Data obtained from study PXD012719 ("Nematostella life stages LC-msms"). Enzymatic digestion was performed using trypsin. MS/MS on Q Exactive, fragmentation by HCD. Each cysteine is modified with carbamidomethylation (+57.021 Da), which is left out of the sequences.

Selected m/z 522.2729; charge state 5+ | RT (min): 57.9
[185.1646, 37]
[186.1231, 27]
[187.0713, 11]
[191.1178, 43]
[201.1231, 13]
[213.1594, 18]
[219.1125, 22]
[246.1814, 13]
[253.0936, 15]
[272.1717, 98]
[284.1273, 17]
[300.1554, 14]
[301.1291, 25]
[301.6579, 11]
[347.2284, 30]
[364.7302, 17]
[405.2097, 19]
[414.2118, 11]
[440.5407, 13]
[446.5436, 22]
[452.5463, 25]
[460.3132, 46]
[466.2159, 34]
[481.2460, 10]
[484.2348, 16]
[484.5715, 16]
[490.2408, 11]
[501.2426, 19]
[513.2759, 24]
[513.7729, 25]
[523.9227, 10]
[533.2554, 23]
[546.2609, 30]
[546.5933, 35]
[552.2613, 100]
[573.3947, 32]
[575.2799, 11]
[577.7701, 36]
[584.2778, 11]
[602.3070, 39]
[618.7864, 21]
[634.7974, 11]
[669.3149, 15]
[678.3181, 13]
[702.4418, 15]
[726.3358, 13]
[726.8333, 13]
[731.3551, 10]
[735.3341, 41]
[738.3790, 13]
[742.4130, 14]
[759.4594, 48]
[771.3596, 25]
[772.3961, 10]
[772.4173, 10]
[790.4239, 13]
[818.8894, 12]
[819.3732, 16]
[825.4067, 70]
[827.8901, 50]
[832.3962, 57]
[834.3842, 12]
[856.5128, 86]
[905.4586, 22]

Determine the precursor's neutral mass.
The value is 2606.328 Da, the product of (m/z − 1.00728) and 5.

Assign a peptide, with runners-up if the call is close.
- GKWEPHTGHHTSLEGPPGEILTVK - very strong, 99%

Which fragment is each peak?
246.1814: y(2)
347.2284: y(3)
460.3132: y(4)
573.3947: y(5)
702.4418: y(6)
759.4594: y(7)
856.5128: y(8)
186.1231: b(2)
501.2426: b(4)
584.2778: b(10)²⁺
634.7974: b(11)²⁺
678.3181: b(12)²⁺
452.5463: b(12)³⁺
490.2408: b(13)³⁺
533.2554: b(14)³⁺
827.8901: b(15)²⁺
552.2613: b(15)³⁺
819.3732: b(7)-NH3
669.3149: b(12)-H2O²⁺
818.8894: b(15)-H2O²⁺
300.1554: internal LEG

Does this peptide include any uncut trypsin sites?
After K2; 1 in total.